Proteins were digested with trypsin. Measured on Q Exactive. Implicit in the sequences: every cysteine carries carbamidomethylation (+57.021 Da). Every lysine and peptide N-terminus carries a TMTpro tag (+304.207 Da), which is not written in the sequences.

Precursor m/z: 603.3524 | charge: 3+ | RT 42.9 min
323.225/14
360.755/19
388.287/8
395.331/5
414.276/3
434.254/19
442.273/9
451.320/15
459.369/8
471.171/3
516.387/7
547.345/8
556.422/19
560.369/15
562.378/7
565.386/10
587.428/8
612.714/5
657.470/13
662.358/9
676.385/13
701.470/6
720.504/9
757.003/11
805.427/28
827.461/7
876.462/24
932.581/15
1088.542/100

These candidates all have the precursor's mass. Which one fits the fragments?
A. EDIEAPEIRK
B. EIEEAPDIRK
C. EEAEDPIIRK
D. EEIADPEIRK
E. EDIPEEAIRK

The answer is B. Matching b and y ions: 6 for A, 10 for B, 5 for C, 6 for D and 6 for E.

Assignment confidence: 0.99
Interpreted peaks: [(451.320, "y1"), (720.504, "y3"), (360.755, "y3++"), (932.581, "y5"), (434.254, "b1"), (547.345, "b2"), (676.385, "b3"), (805.427, "b4"), (876.462, "b5"), (1088.542, "b7")]